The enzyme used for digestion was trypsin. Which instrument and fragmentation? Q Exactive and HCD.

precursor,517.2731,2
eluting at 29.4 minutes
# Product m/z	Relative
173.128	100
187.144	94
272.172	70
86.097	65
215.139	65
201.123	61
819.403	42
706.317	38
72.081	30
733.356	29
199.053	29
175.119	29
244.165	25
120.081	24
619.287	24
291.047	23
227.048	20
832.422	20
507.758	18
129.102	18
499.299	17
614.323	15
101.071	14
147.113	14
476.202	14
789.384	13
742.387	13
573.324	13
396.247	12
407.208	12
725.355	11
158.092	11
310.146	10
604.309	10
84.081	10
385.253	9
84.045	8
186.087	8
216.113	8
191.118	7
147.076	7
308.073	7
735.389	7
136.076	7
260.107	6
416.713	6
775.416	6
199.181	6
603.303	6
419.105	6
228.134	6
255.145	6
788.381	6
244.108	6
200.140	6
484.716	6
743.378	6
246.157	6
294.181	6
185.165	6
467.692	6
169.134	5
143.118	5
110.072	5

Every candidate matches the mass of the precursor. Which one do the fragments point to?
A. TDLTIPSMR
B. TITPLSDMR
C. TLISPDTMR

Which one? C, TLISPDTMR. Counting the matched b and y ions gives 1 for A, 3 for B and 7 for C.

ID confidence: secure
Marked peaks:
mz,ion
175.12,y1
407.21,y3
619.29,y5
310.15,y5^2
706.32,y6
819.40,y7
215.14,b2
158.09,y1-NH3
187.14,a2
86.10,immonium L/I